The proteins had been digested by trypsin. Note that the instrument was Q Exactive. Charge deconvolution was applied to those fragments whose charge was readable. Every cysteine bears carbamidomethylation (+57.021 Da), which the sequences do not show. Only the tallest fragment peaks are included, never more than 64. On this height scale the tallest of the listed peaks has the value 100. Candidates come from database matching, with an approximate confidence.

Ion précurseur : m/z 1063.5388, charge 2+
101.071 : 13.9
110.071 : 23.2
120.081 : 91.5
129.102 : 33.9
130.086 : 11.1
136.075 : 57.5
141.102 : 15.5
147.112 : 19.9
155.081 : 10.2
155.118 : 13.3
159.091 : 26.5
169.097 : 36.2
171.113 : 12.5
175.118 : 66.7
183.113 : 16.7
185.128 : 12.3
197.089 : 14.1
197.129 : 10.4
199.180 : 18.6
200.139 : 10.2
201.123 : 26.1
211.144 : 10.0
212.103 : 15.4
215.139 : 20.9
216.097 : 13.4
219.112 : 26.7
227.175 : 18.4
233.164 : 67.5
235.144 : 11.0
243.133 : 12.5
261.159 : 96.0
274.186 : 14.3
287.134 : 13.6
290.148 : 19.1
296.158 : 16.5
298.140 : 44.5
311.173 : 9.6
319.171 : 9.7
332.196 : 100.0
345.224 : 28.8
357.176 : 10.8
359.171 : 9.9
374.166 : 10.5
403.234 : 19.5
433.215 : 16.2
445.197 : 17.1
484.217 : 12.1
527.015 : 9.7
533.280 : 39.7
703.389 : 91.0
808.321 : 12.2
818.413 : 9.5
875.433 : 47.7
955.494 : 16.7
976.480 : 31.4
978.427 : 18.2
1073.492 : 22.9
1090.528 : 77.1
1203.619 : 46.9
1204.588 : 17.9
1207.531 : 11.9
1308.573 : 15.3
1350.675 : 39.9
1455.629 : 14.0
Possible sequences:
* IFAASTNAFINTGDGLGMAVR - 0.99
Formula: C93H148N26O29S
Precursor error: +0.2 ppm
Bonds covered: 14 of 20
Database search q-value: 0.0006
Measured neutral mass: 2125.063 Da
Ions assigned:
101.071 : 13.9 [unassigned]
110.071 : 23.2 [unassigned]
120.081 : 91.5 [imm F]
129.102 : 33.9 [unassigned]
130.086 : 11.1 [unassigned]
136.075 : 57.5 [unassigned]
141.102 : 15.5 [unassigned]
147.112 : 19.9 [unassigned]
155.081 : 10.2 [unassigned]
155.118 : 13.3 [unassigned]
159.091 : 26.5 [unassigned]
169.097 : 36.2 [unassigned]
171.113 : 12.5 [int(GL)]
175.118 : 66.7 [y1]
183.113 : 16.7 [unassigned]
185.128 : 12.3 [unassigned]
197.089 : 14.1 [unassigned]
197.129 : 10.4 [unassigned]
199.180 : 18.6 [unassigned]
200.139 : 10.2 [unassigned]
201.123 : 26.1 [unassigned]
211.144 : 10.0 [unassigned]
212.103 : 15.4 [unassigned]
215.139 : 20.9 [unassigned]
216.097 : 13.4 [int(TN)]
219.112 : 26.7 [int(FA)]
227.175 : 18.4 [unassigned]
233.164 : 67.5 [a2]
235.144 : 11.0 [unassigned]
243.133 : 12.5 [unassigned]
261.159 : 96.0 [b2]
274.186 : 14.3 [y2]
287.134 : 13.6 [int(TNA)]
290.148 : 19.1 [int(FAA)]
296.158 : 16.5 [unassigned]
298.140 : 44.5 [unassigned]
311.173 : 9.6 [unassigned]
319.171 : 9.7 [unassigned]
332.196 : 100.0 [b3]
345.224 : 28.8 [y3]
357.176 : 10.8 [unassigned]
359.171 : 9.9 [int(GLGM)]
374.166 : 10.5 [int(ASTN)]
403.234 : 19.5 [b4]
433.215 : 16.2 [unassigned]
445.197 : 17.1 [unassigned]
484.217 : 12.1 [unassigned]
527.015 : 9.7 [unassigned]
533.280 : 39.7 [y5]
703.389 : 91.0 [y7]
808.321 : 12.2 [unassigned]
818.413 : 9.5 [y8]
875.433 : 47.7 [y9]
955.494 : 16.7 [unassigned]
976.480 : 31.4 [y10]
978.427 : 18.2 [unassigned]
1073.492 : 22.9 [y11-NH3]
1090.528 : 77.1 [y11]
1203.619 : 46.9 [y12]
1204.588 : 17.9 [unassigned]
1207.531 : 11.9 [unassigned]
1308.573 : 15.3 [unassigned]
1350.675 : 39.9 [y13]
1455.629 : 14.0 [unassigned]